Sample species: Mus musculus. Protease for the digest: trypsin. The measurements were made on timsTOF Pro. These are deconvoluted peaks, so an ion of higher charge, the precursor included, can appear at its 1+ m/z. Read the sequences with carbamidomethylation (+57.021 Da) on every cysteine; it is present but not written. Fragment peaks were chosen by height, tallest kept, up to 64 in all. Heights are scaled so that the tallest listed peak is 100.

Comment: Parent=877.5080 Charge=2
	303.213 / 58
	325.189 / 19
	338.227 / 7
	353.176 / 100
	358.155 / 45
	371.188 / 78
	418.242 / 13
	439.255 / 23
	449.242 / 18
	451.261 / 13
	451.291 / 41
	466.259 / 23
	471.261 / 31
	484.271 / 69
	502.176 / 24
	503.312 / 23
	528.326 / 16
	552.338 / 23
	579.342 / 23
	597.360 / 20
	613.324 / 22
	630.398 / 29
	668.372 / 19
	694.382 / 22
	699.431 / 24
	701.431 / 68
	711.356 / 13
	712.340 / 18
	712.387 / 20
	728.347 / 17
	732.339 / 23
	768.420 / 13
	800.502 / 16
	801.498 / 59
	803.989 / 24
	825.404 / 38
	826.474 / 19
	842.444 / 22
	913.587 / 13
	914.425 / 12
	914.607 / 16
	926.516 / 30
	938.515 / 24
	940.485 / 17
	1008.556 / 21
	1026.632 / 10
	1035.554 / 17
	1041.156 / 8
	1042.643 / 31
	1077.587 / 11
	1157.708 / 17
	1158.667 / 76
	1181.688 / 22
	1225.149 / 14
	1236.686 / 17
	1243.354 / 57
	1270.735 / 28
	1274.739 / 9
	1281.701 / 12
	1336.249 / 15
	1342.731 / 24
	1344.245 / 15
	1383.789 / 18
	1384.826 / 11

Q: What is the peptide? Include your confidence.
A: EQLLLDELVALVDKR, very high

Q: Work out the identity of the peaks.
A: [(303.213, "y2"), (353.176, "b3-H2O"), (371.188, "b3"), (418.242, "y3"), (466.259, "b4-H2O"), (484.271, "b4"), (579.342, "b5-H2O"), (597.360, "b5"), (630.398, "y5"), (694.382, "b6-H2O"), (701.431, "y6"), (712.387, "b6"), (800.502, "y7"), (803.989, "y14-H2O 2+"), (913.587, "y8"), (1035.554, "b9-H2O"), (1042.643, "y9"), (1270.735, "y11")]